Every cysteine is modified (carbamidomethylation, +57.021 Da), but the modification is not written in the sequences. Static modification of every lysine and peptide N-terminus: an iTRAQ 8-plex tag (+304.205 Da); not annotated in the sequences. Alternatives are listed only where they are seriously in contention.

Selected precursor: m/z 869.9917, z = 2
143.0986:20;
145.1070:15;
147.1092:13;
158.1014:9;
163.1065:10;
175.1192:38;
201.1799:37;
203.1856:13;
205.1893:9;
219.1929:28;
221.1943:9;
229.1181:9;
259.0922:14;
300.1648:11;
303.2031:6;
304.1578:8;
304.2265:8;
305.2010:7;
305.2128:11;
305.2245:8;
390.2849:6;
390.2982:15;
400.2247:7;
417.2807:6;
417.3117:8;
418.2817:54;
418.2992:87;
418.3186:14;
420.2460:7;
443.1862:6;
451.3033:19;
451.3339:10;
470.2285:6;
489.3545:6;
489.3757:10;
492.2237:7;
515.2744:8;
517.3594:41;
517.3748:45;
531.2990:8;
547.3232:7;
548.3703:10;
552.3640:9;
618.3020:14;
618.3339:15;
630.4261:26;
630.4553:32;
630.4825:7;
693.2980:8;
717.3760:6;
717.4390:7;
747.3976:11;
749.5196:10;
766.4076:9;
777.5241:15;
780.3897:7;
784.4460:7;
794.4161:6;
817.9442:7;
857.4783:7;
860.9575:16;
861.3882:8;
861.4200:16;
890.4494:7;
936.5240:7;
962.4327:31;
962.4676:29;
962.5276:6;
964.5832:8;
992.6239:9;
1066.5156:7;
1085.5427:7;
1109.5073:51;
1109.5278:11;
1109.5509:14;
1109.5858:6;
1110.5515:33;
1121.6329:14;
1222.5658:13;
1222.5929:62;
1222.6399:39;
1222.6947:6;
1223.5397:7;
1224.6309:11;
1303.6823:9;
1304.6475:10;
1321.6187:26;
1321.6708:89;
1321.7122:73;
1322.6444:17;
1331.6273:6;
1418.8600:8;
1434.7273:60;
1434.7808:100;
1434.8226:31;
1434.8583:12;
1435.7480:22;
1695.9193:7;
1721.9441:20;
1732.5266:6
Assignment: LVIFTNESNIER
Certainty: 99%
Mods: only the fixed ones
Elemental formula: C70[13C]7H127N20[15N]O24
Theoretical neutral mass: 1737.9568 Da
Precursor mass error: +6.9 ppm
Share of listed intensity explained: 30%
Backbone bonds with an ion: 10 of 11
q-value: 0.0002
Measured neutral mass: 1737.969 Da
Peaks accounted for:
175.1192,y(1)
304.1578,y(2)
531.2990,y(4)
618.3339,y(5)
861.4200,y(7)
962.4676,y(8)
1109.5278,y(9)
1222.5929,y(10)
1321.6708,y(11)
418.2992,b(1)
517.3594,b(2)
630.4553,b(3)
777.5241,b(4)
992.6239,b(6)
1121.6329,b(7)
400.2247,y(3)-NH3
1303.6823,y(11)-H2O
1304.6475,y(11)-NH3
390.2982,a(1)
489.3757,a(2)
305.2128,cleaved tag

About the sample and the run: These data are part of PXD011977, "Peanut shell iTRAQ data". The sample is from Arachis hypogaea. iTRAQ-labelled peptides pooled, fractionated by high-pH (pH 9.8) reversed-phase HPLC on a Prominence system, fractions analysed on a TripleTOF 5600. Sample conditions: run type: fraction series; material: shell; extract: high-pH reversed-phase peptide fraction; itraq channels: mixed treatment conditions. The peptides result from digestion with trypsin. MS/MS acquired on TripleTOF 5600.